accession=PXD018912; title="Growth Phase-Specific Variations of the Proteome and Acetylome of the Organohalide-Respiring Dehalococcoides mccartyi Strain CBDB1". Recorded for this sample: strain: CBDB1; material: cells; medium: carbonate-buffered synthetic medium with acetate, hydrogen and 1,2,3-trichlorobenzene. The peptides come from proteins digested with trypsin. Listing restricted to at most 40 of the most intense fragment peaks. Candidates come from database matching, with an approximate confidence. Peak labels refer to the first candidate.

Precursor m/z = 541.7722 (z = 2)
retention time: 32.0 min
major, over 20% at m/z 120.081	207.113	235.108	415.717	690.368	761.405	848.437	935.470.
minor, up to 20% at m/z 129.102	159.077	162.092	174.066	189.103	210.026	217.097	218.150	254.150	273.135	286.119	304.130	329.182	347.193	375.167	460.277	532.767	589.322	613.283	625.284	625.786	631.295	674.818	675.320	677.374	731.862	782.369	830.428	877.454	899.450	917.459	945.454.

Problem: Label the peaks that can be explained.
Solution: y2 = 218.150, y3 = 347.193, y4 = 460.277, y5 = 589.322, y6 = 690.368, y7 = 761.405, y8 = 848.437, y9 = 935.470, b2 = 235.108, y1-H2O = 129.102, y3-H2O = 329.182, y8-H2O = 830.428, y8-H2O 2+ = 415.717, y9-H2O = 917.459, b2-H2O = 217.097, b3-H2O = 304.130, b4-H2O = 375.167, a2 = 207.113, parent-H2O 2+ = 532.767, int. SA = 159.077, imm(F) = 120.081

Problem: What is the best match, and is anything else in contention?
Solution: FSSATELEAK (confidence 0.99)

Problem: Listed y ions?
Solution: y2, y3, y4, y5, y6, y7, y8 and y9.

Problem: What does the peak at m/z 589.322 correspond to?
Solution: The m/z 589.322 peak is y5, meaning the last 5 residues (ELEAK), charge 1+.